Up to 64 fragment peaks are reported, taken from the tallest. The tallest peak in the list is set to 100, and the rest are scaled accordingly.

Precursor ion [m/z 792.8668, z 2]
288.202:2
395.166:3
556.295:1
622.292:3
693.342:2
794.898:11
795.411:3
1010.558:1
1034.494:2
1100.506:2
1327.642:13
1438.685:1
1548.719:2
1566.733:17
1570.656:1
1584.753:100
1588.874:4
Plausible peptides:
1) EQHGVAASC[+57.0215]LEDLR, probability 90%
Mods: carbamidomethylation on C9; Chemical formula: C64H105N21O24S; Calculated monoisotopic mass: 1583.7362 Da; Cleavages seen: 5 of 13; Protein's organism: Homo sapiens; Residues the ladder does not order: E1-Q2, G4-V5, A7-D12, L13-R14
Fragment matches:
288.202:2 [y2]
395.166:3 [b3]
556.295:1 [?]
622.292:3 [b6]
693.342:2 [?]
794.898:11 [?]
795.411:3 [?]
1010.558:1 [?]
1034.494:2 [y9]
1100.506:2 [?]
1327.642:13 [y12]
1438.685:1 [y13-NH3]
1548.719:2 [?]
1566.733:17 [?]
1570.656:1 [?]
1584.753:100 [?]
1588.874:4 [?]

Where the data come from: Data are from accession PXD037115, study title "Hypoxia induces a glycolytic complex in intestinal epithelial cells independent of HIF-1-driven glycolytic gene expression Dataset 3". The biological material was derived from Homo sapiens. Recorded for this sample: strain: Caco-2; material: cells. Cleaved with trypsin. Recorded on Q Exactive. Where isotope peaks gave a fragment's charge, it was converted to its singly charged m/z.